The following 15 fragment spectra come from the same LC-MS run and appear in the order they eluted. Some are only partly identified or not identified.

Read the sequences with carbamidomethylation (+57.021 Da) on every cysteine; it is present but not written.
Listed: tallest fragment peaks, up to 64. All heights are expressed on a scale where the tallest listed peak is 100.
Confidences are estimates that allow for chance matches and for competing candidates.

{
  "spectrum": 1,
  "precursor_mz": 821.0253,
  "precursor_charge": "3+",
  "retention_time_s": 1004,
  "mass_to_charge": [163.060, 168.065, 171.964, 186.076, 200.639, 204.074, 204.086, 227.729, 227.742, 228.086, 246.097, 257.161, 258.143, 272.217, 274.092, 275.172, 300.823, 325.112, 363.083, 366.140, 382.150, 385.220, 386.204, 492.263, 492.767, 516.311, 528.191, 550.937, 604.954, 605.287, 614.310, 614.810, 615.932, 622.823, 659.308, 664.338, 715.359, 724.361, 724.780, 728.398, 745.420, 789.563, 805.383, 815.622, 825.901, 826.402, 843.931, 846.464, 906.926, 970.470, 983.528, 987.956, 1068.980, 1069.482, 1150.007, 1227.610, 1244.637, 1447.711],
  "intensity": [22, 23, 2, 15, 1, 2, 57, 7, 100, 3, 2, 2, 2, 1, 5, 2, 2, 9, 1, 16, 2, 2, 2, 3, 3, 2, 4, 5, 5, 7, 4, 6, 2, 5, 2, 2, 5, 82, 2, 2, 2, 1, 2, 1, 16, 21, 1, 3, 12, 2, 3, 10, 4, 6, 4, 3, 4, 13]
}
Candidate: FN(HexNAc2Hex5)HTQTIQQK
Confidence: probable
Could also be: none in contention
Fragment ions:
275.172 y2
516.311 y4
745.420 y6
846.464 y7
983.528 y8
492.263 y8^2
970.470 b8
257.161 y2-H2O
258.143 y2-NH3
385.220 y3-H2O
386.204 y3-NH3
728.398 y6-NH3
382.150 b3-NH3
168.065 HexNAc-2H2O oxonium
186.076 HexNAc-H2O oxonium
204.086 HexNAc oxonium
366.140 HexHexNAc oxonium
528.191 Hex2HexNAc oxonium
550.937 Y2^3
604.954 Y3^3
622.823 Y0^2
724.361 Y1^2
825.901 Y2^2
906.926 Y3^2
987.956 Y4^2
1068.980 Y5^2
1244.637 Y0
1447.711 Y1
492.767 y8^2 isotope
605.287 Y3^3 isotope
826.402 Y2^2 isotope
1069.482 Y5^2 isotope

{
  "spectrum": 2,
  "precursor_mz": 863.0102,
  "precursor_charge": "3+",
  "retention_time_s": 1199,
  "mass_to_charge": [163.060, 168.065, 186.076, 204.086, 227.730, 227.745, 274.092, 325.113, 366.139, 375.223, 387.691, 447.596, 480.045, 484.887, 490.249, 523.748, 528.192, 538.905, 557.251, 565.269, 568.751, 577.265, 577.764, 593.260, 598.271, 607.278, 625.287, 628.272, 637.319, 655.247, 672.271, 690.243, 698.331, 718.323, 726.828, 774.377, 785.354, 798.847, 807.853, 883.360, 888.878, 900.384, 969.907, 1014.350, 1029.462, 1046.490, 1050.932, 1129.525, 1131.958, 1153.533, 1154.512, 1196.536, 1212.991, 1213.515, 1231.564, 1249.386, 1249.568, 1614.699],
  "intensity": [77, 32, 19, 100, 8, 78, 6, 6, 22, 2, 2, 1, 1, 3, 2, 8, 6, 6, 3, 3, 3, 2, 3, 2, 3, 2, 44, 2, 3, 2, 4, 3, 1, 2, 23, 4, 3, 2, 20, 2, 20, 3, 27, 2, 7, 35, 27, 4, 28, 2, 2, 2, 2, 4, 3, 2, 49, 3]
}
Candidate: N(HexNAc2Hex7)GTHFDIDK
Confidence: probable
Could also be: none in contention
Fragment ions:
375.223 y3
490.249 y4
637.319 y5
774.377 y6
387.691 y6^2
557.251 b5
672.271 b6
785.354 b7
900.384 b8
655.247 b6-NH3
883.360 b8-NH3
168.065 HexNAc-2H2O oxonium
186.076 HexNAc-H2O oxonium
204.086 HexNAc oxonium
366.139 HexHexNAc oxonium
484.887 Y2^3
523.748 Y0^2
528.192 Hex2HexNAc oxonium
538.905 Y3^3
625.287 Y1^2
726.828 Y2^2
807.853 Y3^2
888.878 Y4^2
969.907 Y5^2
1046.490 Y0
1249.568 Y1
1614.699 Y3

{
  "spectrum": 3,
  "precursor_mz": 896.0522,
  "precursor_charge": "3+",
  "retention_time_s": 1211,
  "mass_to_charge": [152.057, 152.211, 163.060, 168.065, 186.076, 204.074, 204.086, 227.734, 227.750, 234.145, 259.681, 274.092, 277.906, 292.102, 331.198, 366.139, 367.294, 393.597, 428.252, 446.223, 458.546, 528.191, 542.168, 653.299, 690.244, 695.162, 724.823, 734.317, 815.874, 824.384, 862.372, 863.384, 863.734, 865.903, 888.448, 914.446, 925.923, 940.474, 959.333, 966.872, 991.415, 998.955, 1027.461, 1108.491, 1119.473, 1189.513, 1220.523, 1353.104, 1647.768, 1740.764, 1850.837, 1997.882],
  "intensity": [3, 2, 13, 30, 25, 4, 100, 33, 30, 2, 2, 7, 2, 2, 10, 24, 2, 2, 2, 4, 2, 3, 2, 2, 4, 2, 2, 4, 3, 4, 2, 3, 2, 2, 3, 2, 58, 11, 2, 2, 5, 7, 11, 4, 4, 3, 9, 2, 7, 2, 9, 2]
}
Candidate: VTNLTQEQCQDPSK plus an N-glycan near 1038 Da; its composition is open
Confidence: probable
Could also be: none in contention
Fragment ions:
234.145 y2
331.198 y3
446.223 y4
734.317 y6
862.372 y7
991.415 y8
1119.473 y9
1220.523 y10
428.252 b4
168.065 HexNAc-2H2O oxonium
186.076 HexNAc-H2O oxonium
204.086 HexNAc oxonium
366.139 HexHexNAc oxonium
528.191 Hex2HexNAc oxonium
824.384 Y0^2
925.923 Y1^2
998.955 Y1+Fuc^2
1027.461 Y2^2
1108.491 Y3^2
1189.513 Y4^2
1647.768 Y0
1850.837 Y1

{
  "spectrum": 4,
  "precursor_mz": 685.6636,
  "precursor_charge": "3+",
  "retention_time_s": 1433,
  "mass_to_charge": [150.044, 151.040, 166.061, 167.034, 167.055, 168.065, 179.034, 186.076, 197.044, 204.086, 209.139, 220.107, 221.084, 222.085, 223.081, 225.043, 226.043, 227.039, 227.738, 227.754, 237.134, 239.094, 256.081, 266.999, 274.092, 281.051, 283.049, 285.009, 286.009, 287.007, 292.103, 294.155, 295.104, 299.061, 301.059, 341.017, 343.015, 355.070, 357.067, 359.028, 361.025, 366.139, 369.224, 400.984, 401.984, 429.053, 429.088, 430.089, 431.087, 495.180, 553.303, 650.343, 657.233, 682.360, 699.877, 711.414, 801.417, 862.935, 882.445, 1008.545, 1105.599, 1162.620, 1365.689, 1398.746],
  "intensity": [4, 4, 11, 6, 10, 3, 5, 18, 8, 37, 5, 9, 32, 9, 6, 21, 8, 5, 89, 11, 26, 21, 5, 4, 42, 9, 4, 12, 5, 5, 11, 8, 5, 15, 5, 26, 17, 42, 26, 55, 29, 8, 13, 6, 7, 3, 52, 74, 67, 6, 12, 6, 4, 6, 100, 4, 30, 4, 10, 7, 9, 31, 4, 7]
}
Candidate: VHGPPAET(O-HexNAc1Hex1NeuAc1)LQPPR
Confidence: probable
Could also be: none in contention
Fragment ions:
369.224 y3
711.414 y6
1008.545 y9
1105.599 y10
553.303 y10^2
1162.620 y11
650.343 y12^2
237.134 b2
294.155 b3
209.139 a2
168.065 HexNAc-2H2O oxonium
186.076 HexNAc-H2O oxonium
204.086 HexNAc oxonium
274.092 NeuAc-H2O oxonium
292.103 NeuAc oxonium
366.139 HexHexNAc oxonium
657.233 HexHexNAcNeuAc oxonium
699.877 Y0^2
801.417 Y1^2
1398.746 Y0

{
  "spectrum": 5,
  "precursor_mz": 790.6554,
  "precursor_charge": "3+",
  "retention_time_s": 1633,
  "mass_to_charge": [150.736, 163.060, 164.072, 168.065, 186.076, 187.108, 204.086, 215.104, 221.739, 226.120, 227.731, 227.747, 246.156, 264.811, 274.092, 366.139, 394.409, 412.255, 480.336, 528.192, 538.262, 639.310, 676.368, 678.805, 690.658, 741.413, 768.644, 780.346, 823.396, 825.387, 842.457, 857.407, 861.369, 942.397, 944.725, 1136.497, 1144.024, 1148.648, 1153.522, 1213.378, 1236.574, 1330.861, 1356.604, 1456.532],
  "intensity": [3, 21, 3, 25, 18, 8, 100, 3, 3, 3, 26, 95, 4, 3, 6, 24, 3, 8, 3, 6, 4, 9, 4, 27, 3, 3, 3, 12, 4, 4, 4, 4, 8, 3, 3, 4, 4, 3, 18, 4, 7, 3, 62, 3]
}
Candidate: DVN(HexNAc2Hex5)WTYEAR
Confidence: probable
Could also be: none in contention
Fragment ions:
246.156 y2
538.262 y4
639.310 y5
825.387 y6
215.104 b2
187.108 a2
168.065 HexNAc-2H2O oxonium
186.076 HexNAc-H2O oxonium
204.086 HexNAc oxonium
366.139 HexHexNAc oxonium
528.192 Hex2HexNAc oxonium
678.805 Y1^2
780.346 Y2^2
861.369 Y3^2
942.397 Y4^2
1153.522 Y0
1356.604 Y1

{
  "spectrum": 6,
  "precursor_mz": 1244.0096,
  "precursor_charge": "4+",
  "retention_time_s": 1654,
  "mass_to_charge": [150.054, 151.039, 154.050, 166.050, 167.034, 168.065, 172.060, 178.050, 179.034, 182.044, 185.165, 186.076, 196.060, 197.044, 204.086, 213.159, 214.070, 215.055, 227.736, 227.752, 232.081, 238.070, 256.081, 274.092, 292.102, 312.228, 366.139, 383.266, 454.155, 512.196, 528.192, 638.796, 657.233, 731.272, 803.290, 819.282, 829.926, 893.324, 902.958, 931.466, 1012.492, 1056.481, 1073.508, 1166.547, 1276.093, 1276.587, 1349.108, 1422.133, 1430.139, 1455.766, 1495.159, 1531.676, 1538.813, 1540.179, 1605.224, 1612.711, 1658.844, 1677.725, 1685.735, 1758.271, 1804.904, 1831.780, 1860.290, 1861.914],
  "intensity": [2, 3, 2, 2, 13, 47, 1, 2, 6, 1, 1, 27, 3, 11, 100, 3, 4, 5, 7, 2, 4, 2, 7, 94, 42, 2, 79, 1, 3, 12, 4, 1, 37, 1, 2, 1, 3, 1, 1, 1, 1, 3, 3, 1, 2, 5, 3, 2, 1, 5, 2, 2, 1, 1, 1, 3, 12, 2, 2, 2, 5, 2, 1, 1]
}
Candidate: VLVAPPSEEANTTK with an N-glycan of about 3517 Da, composition not settled
Confidence: probable
Could also be: none in contention
Fragment ions:
1073.508 y10
213.159 b2
312.228 b3
383.266 b4
1056.481 y10-NH3
185.165 a2
168.065 HexNAc-2H2O oxonium
186.076 HexNAc-H2O oxonium
204.086 HexNAc oxonium
274.092 NeuAc-H2O oxonium
292.102 NeuAc oxonium
366.139 HexHexNAc oxonium
528.192 Hex2HexNAc oxonium
657.233 HexHexNAcNeuAc oxonium
829.926 Y1^2
931.466 Y2^2
1012.492 Y3^2
1455.766 Y0
1658.844 Y1
1861.914 Y2

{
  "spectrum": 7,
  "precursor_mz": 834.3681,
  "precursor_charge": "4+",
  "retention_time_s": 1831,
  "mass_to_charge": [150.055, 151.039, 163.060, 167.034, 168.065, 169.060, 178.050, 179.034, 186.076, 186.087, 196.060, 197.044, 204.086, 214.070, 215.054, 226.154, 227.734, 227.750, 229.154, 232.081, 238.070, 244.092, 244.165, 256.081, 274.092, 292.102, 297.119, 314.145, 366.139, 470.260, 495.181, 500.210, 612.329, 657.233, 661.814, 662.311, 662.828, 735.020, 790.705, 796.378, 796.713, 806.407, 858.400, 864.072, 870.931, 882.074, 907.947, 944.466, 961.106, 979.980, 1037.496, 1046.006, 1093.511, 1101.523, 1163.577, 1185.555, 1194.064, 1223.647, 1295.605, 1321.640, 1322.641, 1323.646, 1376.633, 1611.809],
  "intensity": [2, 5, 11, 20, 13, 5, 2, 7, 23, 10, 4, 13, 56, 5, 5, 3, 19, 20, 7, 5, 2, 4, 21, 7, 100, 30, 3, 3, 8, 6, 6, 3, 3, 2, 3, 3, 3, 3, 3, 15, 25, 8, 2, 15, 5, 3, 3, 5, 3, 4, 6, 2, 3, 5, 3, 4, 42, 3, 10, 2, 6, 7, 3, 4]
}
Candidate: GQQDAFEGTTEGPRPQAFPEPK + O-linked sugar of composition HexNAc1Hex1NeuAc2 (+947.323 Da) (site open)
Confidence: probable
Could also be: none in contention
Fragment ions:
244.165 y2
470.260 y4
1223.647 y11
612.329 y11^2
1611.809 y15
806.407 y15^2
870.931 y16^2
944.466 y17^2
979.980 y18^2
1037.496 y19^2
1101.523 y20^2
186.087 b2
314.145 b3
500.210 b5
226.154 y2-H2O
169.060 b2-NH3
297.119 b3-NH3
168.065 HexNAc-2H2O oxonium
186.076 HexNAc-H2O oxonium
204.086 HexNAc oxonium
274.092 NeuAc-H2O oxonium
292.102 NeuAc oxonium
366.139 HexHexNAc oxonium
657.233 HexHexNAcNeuAc oxonium
796.378 Y0^3
864.072 Y1^3
1194.064 Y0^2
1295.605 Y1^2
244.092 internal-QD
796.713 Y0^3 isotope

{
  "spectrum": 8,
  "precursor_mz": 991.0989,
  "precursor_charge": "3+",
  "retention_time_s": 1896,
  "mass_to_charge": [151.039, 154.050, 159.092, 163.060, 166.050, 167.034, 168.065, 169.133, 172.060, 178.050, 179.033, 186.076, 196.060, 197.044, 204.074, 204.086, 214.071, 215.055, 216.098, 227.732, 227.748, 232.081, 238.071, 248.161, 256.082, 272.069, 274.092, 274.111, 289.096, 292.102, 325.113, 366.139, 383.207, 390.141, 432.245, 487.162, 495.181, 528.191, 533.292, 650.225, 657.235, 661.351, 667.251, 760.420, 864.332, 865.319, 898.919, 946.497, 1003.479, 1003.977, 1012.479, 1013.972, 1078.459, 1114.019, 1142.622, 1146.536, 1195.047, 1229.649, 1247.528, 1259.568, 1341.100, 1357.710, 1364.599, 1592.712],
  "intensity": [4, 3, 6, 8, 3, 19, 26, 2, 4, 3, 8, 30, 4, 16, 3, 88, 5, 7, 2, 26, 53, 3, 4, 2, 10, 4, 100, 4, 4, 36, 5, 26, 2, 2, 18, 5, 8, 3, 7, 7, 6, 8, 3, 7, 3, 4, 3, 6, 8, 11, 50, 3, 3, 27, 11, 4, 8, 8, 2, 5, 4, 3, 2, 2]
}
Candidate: QCTNYQSPVWVQTPSTK and O-linked sugar of composition HexNAc1Hex1NeuAc2 (+947.323 Da), position not fixed by the fragments
Confidence: probable
Could also be: none in contention
Fragment ions:
248.161 y2
432.245 y4
533.292 y5
661.351 y6
760.420 y7
946.497 y8
1142.622 y10
1229.649 y11
1357.710 y12
289.096 b2
390.141 b3
667.251 b5
1078.459 b9
1592.712 b13
159.092 y3-H2O^2
272.069 b2-NH3
487.162 b4-NH3
650.225 b5-NH3
864.332 b7-H2O
865.319 b7-NH3
168.065 HexNAc-2H2O oxonium
186.076 HexNAc-H2O oxonium
204.086 HexNAc oxonium
274.092 NeuAc-H2O oxonium
292.102 NeuAc oxonium
366.139 HexHexNAc oxonium
657.235 HexHexNAcNeuAc oxonium
1012.479 Y0^2
1114.019 Y1^2
216.098 internal-TN
383.207 internal-PVW

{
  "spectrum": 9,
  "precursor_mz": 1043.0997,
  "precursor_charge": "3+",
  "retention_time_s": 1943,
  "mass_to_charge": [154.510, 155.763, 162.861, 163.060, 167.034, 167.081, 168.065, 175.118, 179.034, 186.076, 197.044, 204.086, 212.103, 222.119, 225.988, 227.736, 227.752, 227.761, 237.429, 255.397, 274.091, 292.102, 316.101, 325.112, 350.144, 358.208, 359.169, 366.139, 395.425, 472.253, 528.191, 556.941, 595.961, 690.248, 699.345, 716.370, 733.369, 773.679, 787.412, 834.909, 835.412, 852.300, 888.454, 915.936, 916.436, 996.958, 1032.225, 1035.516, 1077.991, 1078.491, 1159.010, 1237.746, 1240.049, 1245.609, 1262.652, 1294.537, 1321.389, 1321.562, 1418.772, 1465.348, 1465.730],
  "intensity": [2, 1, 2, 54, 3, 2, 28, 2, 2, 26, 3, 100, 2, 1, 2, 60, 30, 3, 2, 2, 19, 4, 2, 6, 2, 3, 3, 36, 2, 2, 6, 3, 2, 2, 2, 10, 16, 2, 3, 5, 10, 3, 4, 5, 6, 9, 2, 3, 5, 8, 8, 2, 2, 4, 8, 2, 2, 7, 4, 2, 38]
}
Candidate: INFTAPFNPNK, glycosylated (about 1865 Da of glycan, composition uncertain)
Confidence: probable
Could also be: none in contention
Fragment ions:
358.208 y3
472.253 y4
716.370 y6
787.412 y7
888.454 y8
1035.516 y9
699.345 y6-NH3
168.065 HexNAc-2H2O oxonium
186.076 HexNAc-H2O oxonium
204.086 HexNAc oxonium
366.139 HexHexNAc oxonium
528.191 Hex2HexNAc oxonium
556.941 Y2^3
733.369 Y1^2
834.909 Y2^2
915.936 Y3^2
996.958 Y4^2
1077.991 Y5^2
1262.652 Y0
1465.730 Y1
212.103 internal-NP
359.169 internal-PFN
835.412 Y2^2 isotope
916.436 Y3^2 isotope
1078.491 Y5^2 isotope

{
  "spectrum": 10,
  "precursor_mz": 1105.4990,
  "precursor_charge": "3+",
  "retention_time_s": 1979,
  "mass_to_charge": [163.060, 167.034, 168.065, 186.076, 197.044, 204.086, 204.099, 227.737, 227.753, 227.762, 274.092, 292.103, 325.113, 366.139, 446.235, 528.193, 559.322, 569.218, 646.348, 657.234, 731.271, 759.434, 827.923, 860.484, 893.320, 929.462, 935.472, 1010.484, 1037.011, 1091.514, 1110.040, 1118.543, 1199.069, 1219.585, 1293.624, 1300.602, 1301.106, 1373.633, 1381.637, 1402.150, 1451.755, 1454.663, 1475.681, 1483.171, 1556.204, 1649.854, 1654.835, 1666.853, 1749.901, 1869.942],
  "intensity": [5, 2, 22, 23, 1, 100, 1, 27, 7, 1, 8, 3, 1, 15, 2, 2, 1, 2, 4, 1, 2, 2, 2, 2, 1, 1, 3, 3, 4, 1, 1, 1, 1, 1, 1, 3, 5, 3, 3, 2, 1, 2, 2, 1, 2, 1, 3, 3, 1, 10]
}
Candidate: LSLSENYTLSINNAK with an N-glycan of about 1648 Da, composition not settled
Confidence: probable
Could also be: none in contention
Fragment ions:
446.235 y4
559.322 y5
646.348 y6
759.434 y7
860.484 y8
1091.514 b10-NH3
168.065 HexNAc-2H2O oxonium
186.076 HexNAc-H2O oxonium
204.086 HexNAc oxonium
366.139 HexHexNAc oxonium
528.193 Hex2HexNAc oxonium
935.472 Y1^2
1037.011 Y2^2
1110.040 Y2+Fuc^2
1199.069 Y4^2
1666.853 Y0
1869.942 Y1

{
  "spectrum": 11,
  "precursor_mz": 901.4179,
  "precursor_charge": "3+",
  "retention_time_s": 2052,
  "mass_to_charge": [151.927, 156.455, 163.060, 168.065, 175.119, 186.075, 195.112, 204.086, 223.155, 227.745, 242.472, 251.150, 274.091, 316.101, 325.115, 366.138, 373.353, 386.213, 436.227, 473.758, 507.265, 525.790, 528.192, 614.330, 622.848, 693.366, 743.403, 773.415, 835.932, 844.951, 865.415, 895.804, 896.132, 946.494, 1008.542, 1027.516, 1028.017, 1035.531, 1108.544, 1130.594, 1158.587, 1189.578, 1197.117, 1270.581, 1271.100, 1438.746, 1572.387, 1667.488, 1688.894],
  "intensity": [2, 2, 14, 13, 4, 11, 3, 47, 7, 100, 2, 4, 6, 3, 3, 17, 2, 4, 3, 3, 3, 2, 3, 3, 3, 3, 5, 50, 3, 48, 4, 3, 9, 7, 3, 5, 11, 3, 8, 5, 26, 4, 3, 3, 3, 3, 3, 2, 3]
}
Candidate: HIN(HexNAc2Hex5)LTTLSVAGGFR
Confidence: probable
Could also be: none in contention
Fragment ions:
175.119 y1
436.227 y4
507.265 y5
693.366 y7
1008.542 y10
251.150 b2
525.790 b10^2
223.155 a2
168.065 HexNAc-2H2O oxonium
186.075 HexNAc-H2O oxonium
204.086 HexNAc oxonium
366.138 HexHexNAc oxonium
528.192 Hex2HexNAc oxonium
743.403 Y0^2
844.951 Y1^2
946.494 Y2^2
1027.516 Y3^2
1108.544 Y4^2
1189.578 Y5^2
1688.894 Y1
1028.017 Y3^2 isotope

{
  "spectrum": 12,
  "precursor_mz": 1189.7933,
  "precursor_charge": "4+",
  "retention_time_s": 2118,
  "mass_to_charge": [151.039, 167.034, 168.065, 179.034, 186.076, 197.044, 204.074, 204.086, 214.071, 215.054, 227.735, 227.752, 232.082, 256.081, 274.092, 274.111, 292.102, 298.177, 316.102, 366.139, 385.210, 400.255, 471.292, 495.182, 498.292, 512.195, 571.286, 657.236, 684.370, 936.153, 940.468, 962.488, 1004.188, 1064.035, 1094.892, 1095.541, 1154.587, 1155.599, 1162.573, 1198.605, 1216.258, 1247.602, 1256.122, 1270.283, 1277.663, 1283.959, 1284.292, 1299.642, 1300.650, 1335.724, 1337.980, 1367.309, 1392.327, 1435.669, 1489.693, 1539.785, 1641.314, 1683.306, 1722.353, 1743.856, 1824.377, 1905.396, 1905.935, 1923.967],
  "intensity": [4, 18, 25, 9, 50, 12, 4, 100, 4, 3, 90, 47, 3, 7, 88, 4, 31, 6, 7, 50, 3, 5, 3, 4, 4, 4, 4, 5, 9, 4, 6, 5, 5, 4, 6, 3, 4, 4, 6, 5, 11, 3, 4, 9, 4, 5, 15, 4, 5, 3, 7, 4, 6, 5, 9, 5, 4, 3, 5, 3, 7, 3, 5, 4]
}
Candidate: unassigned

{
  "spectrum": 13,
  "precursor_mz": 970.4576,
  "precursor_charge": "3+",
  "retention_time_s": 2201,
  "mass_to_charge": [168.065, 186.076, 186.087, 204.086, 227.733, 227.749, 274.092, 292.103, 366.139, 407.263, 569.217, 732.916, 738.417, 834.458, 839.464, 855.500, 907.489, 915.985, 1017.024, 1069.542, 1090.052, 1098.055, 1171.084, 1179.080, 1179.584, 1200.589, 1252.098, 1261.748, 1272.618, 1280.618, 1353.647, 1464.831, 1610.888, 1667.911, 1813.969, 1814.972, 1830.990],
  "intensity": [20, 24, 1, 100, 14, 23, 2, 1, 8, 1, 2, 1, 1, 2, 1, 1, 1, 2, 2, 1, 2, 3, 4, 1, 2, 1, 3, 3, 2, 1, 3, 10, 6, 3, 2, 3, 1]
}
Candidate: unassigned

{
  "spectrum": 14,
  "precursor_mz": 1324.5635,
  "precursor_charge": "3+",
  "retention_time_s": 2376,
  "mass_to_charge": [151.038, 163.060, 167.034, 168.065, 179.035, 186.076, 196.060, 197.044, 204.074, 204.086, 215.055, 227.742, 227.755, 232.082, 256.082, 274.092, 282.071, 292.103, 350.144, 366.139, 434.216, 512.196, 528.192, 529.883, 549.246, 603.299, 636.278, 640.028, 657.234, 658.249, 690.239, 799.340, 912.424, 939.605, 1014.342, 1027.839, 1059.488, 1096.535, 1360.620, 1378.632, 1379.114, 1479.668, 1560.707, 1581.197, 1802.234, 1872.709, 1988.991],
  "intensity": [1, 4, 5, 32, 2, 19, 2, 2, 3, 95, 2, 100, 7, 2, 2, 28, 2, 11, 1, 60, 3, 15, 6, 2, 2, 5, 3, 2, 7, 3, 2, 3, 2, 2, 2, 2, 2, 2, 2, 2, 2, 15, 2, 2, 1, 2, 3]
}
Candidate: LPNETAGPETGESLANDFLYSDVCR, glycosylated (about 1216 Da of glycan, composition uncertain)
Confidence: probable
Could also be: none in contention
Fragment ions:
434.216 y3
549.246 y4
636.278 y5
799.340 y6
912.424 y7
1059.488 y8
1378.632 b14-H2O
168.065 HexNAc-2H2O oxonium
186.076 HexNAc-H2O oxonium
204.086 HexNAc oxonium
366.139 HexHexNAc oxonium
528.192 Hex2HexNAc oxonium
1479.668 Y1^2
1581.197 Y2^2

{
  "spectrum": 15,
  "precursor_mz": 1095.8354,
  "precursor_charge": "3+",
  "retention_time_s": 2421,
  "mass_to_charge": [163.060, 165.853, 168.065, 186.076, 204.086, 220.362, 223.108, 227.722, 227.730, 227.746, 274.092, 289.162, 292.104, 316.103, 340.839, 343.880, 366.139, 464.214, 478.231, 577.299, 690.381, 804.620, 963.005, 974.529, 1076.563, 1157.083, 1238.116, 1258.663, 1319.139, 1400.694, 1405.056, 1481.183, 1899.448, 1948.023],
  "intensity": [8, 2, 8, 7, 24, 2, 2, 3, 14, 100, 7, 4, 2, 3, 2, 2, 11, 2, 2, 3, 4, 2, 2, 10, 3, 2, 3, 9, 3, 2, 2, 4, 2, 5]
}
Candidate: LSYNVIPLNLTLDNR with an N-glycan of about 1541 Da, composition not settled
Confidence: probable
Could also be: none in contention
Fragment ions:
289.162 y2
478.231 b4
577.299 b5
690.381 b6
168.065 HexNAc-2H2O oxonium
186.076 HexNAc-H2O oxonium
204.086 HexNAc oxonium
366.139 HexHexNAc oxonium
974.529 Y1^2
1157.083 Y3^2
1238.116 Y4^2
1319.139 Y5^2
1948.023 Y1
464.214 internal-SYNV

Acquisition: Digested with trypsin. How were the ions fragmented? By HCD.